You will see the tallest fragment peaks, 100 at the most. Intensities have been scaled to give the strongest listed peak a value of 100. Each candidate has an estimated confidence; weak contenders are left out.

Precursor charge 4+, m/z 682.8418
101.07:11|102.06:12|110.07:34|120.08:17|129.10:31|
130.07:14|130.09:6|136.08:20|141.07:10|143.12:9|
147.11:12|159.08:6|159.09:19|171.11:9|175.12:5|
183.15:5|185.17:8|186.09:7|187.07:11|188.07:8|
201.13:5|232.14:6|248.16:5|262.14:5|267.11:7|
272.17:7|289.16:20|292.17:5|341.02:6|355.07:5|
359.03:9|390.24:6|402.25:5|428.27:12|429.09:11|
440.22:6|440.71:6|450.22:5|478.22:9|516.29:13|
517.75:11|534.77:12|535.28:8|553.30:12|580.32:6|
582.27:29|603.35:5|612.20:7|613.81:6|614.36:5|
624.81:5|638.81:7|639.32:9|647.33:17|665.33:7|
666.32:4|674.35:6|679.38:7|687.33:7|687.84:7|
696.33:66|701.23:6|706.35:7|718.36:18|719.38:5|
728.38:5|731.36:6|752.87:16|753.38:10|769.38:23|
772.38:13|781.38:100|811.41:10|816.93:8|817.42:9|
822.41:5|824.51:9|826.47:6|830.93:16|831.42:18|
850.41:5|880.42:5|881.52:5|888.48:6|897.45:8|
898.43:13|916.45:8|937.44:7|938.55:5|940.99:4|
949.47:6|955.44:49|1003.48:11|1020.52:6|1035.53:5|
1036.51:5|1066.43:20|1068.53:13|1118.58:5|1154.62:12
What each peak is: Imm-E (102.06), Imm-H (110.07), y1-H2O (129.10), y1-NH3 (130.09), Imm-Y (136.08), int(LG-CO) (143.12), y1 (147.11), int(GE-CO) (159.08), int(LG) (171.11), int(GE) (187.07), y2 (262.14), int(HE) (267.11), int(YK) (292.17), y3 (390.24), y7-H2O 2+ (440.71), y8 2+ (478.22), b9 2+ (517.75), y9 2+ (534.77), y4 (553.30), b10 2+ (582.27), b11 2+ (638.81), b11 2+ iso1 (639.32), y5-NH3 (665.33), b12-H2O 2+ (687.33), b12-H2O 2+ iso1 (687.84), b12 2+ (696.33), y13-NH3 2+ (718.36), b13 2+ (752.87), y6 (769.38), b14-H2O 2+ (772.38), b14 2+ (781.38), b15 2+ (830.93), y7-H2O (880.42), b8 (897.45), y7 (898.43), y16 2+ (916.45), y8-H2O (937.44), y8 (955.44), y9 (1068.53)
Best hit: TSDHIETLHEIDLGVIGESEYKDK [high, 99%]
Modified residues: none; Elemental formula: C118H186N30O44; Theoretical neutral mass: 2727.3239 Da; Share of listed intensity explained: 57%; Bonds covered: 15 of 23; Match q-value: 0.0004; Observed mass: 2727.338 Da

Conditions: Sample origin: Saccharomyces cerevisiae. Conditions of this sample: material: mitochondria; genotype: fmp40 deletion; method: Orbitrap Exploris 480, DDA positive mode. The protease used was trypsin. The peptide ions were fragmented by HCD.